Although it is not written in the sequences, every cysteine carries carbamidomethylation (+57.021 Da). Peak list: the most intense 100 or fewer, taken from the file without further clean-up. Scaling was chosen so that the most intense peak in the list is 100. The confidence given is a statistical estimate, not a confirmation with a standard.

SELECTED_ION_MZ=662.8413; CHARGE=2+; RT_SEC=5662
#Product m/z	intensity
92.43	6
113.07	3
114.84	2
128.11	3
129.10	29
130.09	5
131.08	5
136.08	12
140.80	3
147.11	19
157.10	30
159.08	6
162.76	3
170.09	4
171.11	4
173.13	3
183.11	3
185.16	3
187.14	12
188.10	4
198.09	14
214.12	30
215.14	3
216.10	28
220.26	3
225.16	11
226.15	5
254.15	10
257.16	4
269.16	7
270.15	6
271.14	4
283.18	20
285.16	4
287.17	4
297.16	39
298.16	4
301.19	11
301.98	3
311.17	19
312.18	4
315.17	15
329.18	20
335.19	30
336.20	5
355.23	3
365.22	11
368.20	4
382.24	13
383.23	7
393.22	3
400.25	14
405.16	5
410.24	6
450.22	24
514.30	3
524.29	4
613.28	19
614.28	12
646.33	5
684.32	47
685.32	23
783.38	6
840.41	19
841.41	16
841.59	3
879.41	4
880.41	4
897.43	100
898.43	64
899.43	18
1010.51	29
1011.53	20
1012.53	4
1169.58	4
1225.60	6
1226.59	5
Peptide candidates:
  VGGTIGGVAYDSTK (0.99)
Modifications: none
Monoisotopic mass: 1323.6670 Da
Error: +0.8 ppm
Intensity explained: 73%
Bonds covered: 12 of 13
Observed mass: 1323.668 Da
Peak identities:
129.10  a2
130.09  y1-NH3
131.08  int(GT-CO)
136.08  imm. Y
147.11  y1
157.10  b2
159.08  int(GT)
171.11  int(IG)
187.14  int(TI-CO)
198.09  int(GGT-H2O)
214.12  b3
215.14  int(TI)
216.10  int(GGT)
285.16  int(GGVA)
287.17  a4
297.16  b4-H2O
298.16  b4-H2O isotope
315.17  b4
329.18  int(GGTI)
335.19  y3
336.20  y3 isotope
410.24  b5-H2O
450.22  y4
524.29  b7-H2O
613.28  y5
614.28  y5 isotope
684.32  y6
685.32  y6 isotope
783.38  y7
840.41  y8
841.41  y8 isotope
879.41  y9-H2O
880.41  y9-NH3
897.43  y9
898.43  y9 isotope
1010.51  y10
1225.60  y13

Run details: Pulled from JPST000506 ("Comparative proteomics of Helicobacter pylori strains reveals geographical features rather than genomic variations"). Digestion enzyme: trypsin.